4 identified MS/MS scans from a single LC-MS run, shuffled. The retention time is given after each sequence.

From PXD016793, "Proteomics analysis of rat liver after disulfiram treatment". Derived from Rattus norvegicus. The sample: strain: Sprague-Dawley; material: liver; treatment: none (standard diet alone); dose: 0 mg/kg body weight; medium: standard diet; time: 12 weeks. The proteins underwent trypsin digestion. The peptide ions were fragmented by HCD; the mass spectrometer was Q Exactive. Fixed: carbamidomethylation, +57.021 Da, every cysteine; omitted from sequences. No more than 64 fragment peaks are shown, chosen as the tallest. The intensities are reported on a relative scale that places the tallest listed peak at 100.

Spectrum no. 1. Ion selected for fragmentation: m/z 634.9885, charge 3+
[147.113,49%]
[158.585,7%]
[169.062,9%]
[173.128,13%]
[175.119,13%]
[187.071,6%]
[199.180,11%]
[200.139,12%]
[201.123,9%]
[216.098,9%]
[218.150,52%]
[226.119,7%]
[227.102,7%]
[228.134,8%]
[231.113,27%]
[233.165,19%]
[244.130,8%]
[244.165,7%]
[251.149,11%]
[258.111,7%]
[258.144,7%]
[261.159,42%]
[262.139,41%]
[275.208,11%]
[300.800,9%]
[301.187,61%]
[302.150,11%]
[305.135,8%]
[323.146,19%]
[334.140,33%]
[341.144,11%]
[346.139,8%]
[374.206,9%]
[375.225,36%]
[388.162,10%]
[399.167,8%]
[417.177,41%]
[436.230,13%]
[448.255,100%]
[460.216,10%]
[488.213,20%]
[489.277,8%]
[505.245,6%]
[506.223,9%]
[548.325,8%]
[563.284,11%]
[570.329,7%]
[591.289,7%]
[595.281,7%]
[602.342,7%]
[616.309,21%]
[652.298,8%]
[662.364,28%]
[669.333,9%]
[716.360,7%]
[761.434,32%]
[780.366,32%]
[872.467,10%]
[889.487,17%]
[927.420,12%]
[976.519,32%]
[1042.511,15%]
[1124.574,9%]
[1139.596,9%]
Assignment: GQHLSEQFSQVNCLKK [0.99]
Ion assignments: 147.113 y1 +K, 275.208 y2 +K, 548.325 y4 +CL, 662.364 y5 +N, 761.434 y6 +V, 889.487 y7 +Q, 976.519 y8 +S, 323.146 b3 +GQH, 436.230 b4 +L, 262.139 b5²⁺ +S, 652.298 b6 +E, 780.366 b7 +Q, 927.420 b8 +F, 872.467 y7-NH3, 169.062 b2-NH3, 305.135 b3-H2O, 505.245 b5-H2O, 388.162 NCL internal
Recorded at 61.7 min

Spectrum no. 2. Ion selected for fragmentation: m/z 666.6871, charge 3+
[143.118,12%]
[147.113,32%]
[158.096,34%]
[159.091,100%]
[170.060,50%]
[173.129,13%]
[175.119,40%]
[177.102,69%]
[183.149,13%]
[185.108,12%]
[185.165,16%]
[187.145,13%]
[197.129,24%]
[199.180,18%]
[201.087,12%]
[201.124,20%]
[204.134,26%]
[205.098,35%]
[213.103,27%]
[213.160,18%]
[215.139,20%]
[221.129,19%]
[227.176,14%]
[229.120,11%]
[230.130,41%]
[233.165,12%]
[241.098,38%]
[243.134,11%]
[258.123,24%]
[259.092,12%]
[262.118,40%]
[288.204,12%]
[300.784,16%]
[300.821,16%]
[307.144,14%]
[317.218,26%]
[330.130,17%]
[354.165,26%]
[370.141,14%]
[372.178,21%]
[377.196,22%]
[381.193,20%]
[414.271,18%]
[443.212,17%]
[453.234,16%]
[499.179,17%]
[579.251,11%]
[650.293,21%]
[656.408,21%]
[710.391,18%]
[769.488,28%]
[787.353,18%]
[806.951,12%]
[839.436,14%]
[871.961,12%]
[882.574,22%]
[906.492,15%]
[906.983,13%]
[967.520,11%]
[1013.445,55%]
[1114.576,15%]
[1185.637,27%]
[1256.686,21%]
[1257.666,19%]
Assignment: WAEELIAAFKEHQQLGK [0.99]
Ion assignments: 147.113 y1 +K, 204.134 y2 +G, 317.218 y3 +L, 710.391 y6 +HQQ, 839.436 y7 +E, 967.520 y8 +K, 1185.637 y10 +AF, 1256.686 y11 +A, 906.492 y16²⁺, 258.123 b2 +WA, 230.130 a2, 330.130 AEE internal, 354.165 EEL-H2O internal, 372.178 EEL internal, 443.212 AEEL internal, 159.091 Imm-W
Likely co-fragmented peptide: GFGFITFTNPEHASDAMR (3+, m/z 666.64): 175.119 y1, 205.098 b2, 262.118 b3, 377.196 y3, 579.251 y5, 650.293 y6, 787.353 y7, 1013.445 y9
Recorded at 116.7 min

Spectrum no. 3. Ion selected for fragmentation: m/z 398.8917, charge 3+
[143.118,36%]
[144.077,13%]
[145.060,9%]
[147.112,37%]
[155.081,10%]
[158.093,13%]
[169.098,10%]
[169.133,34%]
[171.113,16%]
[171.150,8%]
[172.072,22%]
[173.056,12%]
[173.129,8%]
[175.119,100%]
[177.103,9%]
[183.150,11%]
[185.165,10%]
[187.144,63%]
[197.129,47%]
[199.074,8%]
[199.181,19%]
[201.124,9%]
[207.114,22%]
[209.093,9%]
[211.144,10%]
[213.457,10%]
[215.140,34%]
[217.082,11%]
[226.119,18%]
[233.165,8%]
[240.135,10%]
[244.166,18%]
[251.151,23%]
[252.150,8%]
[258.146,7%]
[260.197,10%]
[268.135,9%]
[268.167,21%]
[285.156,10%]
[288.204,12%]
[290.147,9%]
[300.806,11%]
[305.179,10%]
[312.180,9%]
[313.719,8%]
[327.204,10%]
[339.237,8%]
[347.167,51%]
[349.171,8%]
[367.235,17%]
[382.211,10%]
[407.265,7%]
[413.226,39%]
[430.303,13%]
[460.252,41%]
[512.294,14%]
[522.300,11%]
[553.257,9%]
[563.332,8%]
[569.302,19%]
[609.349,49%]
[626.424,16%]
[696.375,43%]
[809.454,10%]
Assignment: NGLTLSPVTHR [0.99]
Ion assignments: 175.119 y1 +R, 312.180 y2 +H, 413.226 y3 +T, 207.114 y3²⁺, 512.294 y4 +V, 609.349 y5 +P, 305.179 y5²⁺, 696.375 y6 +S, 809.454 y7 +L, 172.072 b2 +NG, 285.156 b3 +L, 158.093 y1-NH3, 569.302 b6-NH3, 144.077 a2
Recorded at 63.1 min

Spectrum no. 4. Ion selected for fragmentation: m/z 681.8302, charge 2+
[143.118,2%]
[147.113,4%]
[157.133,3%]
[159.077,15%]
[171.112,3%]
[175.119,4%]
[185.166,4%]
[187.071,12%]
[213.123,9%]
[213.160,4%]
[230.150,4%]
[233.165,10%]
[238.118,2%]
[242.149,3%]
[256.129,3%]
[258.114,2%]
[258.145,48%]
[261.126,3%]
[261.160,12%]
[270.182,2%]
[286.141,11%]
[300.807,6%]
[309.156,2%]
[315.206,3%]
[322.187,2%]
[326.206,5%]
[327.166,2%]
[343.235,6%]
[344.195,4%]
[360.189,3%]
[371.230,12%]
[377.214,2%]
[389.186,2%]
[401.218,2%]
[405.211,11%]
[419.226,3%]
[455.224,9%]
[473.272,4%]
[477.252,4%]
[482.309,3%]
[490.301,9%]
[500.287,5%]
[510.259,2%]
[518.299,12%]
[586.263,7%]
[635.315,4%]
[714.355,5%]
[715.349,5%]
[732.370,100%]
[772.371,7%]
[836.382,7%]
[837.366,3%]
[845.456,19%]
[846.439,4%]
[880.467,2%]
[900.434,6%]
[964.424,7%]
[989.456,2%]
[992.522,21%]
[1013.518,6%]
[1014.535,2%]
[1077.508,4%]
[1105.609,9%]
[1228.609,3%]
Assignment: DAVLQGM(+15.99)FYFR [0.99]
Ion assignments: 175.119 y1 +R, 322.187 y2 +F, 836.382 y6, 964.424 y7 +Q, 1077.508 y8 +L, 187.071 b2 +DA, 286.141 b3 +V, 900.434 y7-CH4SO, 1013.518 y8-CH4SO, 510.259 b5-NH3, 159.077 a2, 258.145 a3
Likely co-fragmented peptide: TGVIFIPGTAQMK (2+, m/z 681.88): 147.113 y1, 371.230 b4, 477.252 y4, 518.299 b5, 635.315 y6, 732.370 y7, 845.456 y8, 992.522 y9, 1105.609 y10
Recorded at 110.6 min